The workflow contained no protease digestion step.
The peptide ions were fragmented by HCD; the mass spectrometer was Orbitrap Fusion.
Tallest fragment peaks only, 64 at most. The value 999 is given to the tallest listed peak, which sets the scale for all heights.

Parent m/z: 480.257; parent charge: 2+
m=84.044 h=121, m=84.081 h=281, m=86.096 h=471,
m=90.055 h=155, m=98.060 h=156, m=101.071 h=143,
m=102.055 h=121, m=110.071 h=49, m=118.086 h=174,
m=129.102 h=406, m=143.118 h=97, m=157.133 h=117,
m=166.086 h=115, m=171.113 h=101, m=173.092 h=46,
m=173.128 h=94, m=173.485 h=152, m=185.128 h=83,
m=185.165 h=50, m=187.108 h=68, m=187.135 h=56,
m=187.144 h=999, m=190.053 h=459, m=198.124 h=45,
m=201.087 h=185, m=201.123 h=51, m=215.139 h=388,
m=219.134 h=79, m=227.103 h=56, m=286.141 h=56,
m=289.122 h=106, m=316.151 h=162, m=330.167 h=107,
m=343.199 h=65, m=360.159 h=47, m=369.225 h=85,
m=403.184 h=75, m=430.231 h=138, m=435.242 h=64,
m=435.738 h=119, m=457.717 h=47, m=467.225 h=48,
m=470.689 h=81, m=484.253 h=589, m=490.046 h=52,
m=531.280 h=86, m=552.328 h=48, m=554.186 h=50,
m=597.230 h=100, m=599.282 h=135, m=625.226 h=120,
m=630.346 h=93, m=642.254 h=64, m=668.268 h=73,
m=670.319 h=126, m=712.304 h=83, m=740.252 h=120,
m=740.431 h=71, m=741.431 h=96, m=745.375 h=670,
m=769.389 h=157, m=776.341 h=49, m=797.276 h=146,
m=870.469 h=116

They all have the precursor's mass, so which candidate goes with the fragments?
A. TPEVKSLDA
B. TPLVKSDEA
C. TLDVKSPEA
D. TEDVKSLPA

C, peptide TLDVKSPEA. For the b and y ions, the match counts are 3 for A, 3 for B, 10 for C and 4 for D.

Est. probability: 0.99
Fragment assignments: 90.055 = y1 | 316.151 = y3 | 403.184 = y4 | 531.280 = y5 | 630.346 = y6 | 745.375 = y7 | 215.139 = b2 | 330.167 = b3 | 870.469 = b8 | 435.738 = b8 2+ | 201.087 = y2-H2O | 187.144 = a2 | 343.199 = int(DVK) | 430.231 = int(DVKS) | 84.044 = immonium E-H2O | 84.081 = immonium K-NH3 | 86.096 = immonium L/I | 102.055 = immonium E